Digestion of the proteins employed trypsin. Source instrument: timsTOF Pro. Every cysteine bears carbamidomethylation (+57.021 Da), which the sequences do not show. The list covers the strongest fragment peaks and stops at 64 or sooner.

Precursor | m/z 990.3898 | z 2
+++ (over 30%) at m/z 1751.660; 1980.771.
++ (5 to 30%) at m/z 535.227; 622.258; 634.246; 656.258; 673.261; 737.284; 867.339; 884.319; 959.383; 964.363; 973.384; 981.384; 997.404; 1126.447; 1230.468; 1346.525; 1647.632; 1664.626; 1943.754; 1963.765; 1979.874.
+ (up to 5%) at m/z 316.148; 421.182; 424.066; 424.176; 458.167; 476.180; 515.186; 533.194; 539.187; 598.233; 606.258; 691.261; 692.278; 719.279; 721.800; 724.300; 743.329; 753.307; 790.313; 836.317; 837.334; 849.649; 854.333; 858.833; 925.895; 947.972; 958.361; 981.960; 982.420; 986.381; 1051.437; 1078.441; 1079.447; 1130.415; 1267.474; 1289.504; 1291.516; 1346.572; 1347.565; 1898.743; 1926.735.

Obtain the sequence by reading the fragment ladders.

Neutral precursor mass: 1978.765 Da, from m/z 990.3898 at charge 2+.

From a start of water plus a proton (19.018), the y ions read from the C-terminal end:
y ion 421.182: +402.164 = a gap, not read here
y ion 535.227: +114.045 = N
y ion 622.258: +87.031 = S
y ion 737.284: +115.026 = D
y ion 884.319: +147.035 = M(+15.99)
y ion 997.404: +113.085 = L/I
y ion 1126.447: +129.043 = E
y ion 1289.504: +163.057 = Y
y ion 1346.525: +57.021 = G
y ion 1664.626: +318.101 = a gap, not read here
y ion 1751.660: +87.034 = S
Beyond the last y ion, up to the whole peptide (MH+): 228.11 = a gap that could be D + L/I, or E + V, or M + P

We read the b series from the N-terminus, starting from a proton (1.007):
b ion 316.148: +315.141 = a gap that could be E + W
b ion 476.180: +160.032 = C(+57.02)
b ion 533.194: +57.014 = G
b ion 634.246: +101.052 = T
b ion 691.261: +57.015 = G
b ion 854.333: +163.072 = Y

Combined: (228.11 Da)SCGTGYELM(ox)DSN(402.164 Da). These steps give only the mass of each gap. I and L are not distinguished.

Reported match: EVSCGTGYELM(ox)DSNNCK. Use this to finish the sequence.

EV accounts for the 228.11 gap (calc. 228.111).
NC(cam)K accounts for the 402.164 gap (calc. 402.169).
Peptide mass: 1978.771 Da (calculated).

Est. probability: 99%
Peak assignments:
- 316.148: b3
- 421.182: y3
- 458.167: b4-H2O
- 476.180: b4
- 515.186: b5-H2O
- 533.194: b5
- 535.227: y4
- 622.258: y5
- 634.246: b6
- 673.261: b7-H2O
- 691.261: b7
- 719.279: y6-H2O
- 724.300: y12++
- 737.284: y6
- 836.317: b8-H2O
- 854.333: b8
- 884.319: y7
- 981.384: p-H2O++
- 997.404: y8
- 1078.441: b10-H2O
- 1079.447: b10-H2O iso1
- 1126.447: y9
- 1289.504: y10
- 1346.525: y11
- 1664.626: y14
- 1751.660: y15